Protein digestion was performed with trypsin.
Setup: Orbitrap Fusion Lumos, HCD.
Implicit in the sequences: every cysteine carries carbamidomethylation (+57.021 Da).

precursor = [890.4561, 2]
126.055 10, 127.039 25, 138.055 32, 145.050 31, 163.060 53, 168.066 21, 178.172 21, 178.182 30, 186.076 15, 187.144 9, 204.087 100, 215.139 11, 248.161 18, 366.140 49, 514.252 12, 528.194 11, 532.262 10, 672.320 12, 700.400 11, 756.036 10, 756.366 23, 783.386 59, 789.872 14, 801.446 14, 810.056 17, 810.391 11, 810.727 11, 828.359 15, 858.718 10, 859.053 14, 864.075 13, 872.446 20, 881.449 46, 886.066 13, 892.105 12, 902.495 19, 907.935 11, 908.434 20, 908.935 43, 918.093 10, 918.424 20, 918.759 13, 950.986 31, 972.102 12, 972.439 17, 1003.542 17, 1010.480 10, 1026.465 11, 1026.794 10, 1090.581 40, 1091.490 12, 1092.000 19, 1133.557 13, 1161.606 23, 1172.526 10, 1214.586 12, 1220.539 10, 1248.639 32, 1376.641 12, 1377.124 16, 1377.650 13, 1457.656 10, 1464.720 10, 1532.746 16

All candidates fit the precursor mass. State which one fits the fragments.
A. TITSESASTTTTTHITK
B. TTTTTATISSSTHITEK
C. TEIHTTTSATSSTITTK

Pick A, TITSESASTTTTTHITK. b and y ions matched to peaks: 13 for A, 0 for B and 2 for C.

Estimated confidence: confident
Ions assigned:
187.14 a2
215.14 b2
248.16 y2
514.25 b5-H2O
532.26 b5
672.32 b7-H2O
700.40 y6
783.39 y15 2+
801.45 y7
881.45 precursor-H2O 2+
902.50 y8
1003.54 y9
1090.58 y10
1161.61 y11
1248.64 y12
1464.72 y14
1532.75 b15